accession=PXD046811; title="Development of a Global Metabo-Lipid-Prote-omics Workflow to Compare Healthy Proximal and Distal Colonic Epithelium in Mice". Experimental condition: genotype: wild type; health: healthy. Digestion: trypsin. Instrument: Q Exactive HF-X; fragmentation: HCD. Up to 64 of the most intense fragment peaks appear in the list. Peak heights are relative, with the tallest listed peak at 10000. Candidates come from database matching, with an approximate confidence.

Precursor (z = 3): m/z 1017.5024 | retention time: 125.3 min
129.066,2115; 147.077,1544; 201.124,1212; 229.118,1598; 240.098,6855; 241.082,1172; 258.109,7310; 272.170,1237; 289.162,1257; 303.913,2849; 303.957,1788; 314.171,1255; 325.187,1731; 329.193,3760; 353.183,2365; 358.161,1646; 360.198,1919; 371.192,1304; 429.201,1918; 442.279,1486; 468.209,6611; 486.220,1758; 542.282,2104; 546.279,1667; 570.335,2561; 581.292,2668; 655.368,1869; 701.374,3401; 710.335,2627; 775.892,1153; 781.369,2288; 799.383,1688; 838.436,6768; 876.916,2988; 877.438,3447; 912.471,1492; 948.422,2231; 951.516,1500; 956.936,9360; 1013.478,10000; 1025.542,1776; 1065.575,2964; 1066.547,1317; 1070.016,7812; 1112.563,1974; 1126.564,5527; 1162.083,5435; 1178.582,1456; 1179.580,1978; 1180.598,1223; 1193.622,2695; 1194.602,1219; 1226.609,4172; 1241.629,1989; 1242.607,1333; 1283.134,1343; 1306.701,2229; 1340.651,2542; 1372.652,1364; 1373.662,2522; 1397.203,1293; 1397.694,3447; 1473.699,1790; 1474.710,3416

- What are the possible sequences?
  EQIDLEALLLC[Carbamidomethyl]SDEDLQNIHMQLGPR (0.99)

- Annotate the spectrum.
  {"229.118": "int ID", "240.098": "b2-H2O", "241.082": "b2-NH3", "258.109": "b2", "272.170": "y2", "314.171": "int LEA", "329.193": "y3", "353.183": "b3-H2O", "358.161": "int DLE", "371.192": "b3", "429.201": "int DLEA", "442.279": "y4", "468.209": "b4-H2O", "486.220": "b4", "570.335": "y5", "581.292": "b5-H2O", "701.374": "y6", "710.335": "b6-H2O", "775.892": "y13^2", "781.369": "b7-H2O", "799.383": "b7", "838.436": "y7", "876.916": "y15^2", "912.471": "b8", "948.422": "y16-NH3^2", "951.516": "y8", "956.936": "y16^2", "1013.478": "y17^2", "1025.542": "b9", "1065.575": "y9", "1070.016": "y18^2", "1126.564": "y19^2", "1162.083": "y20^2", "1193.622": "y10", "1226.609": "y21^2", "1283.134": "y22^2", "1306.701": "y11", "1340.651": "y23^2", "1397.203": "y24^2", "1397.694": "y24^2 13C"}
Probable co-eluting peptide: LSASSLTMESFAFLWAGGR, charge 2, m/z 1016.00; its peaks: b2 201.124, y3 289.162, y4 360.198, y5 546.279, b13 1372.652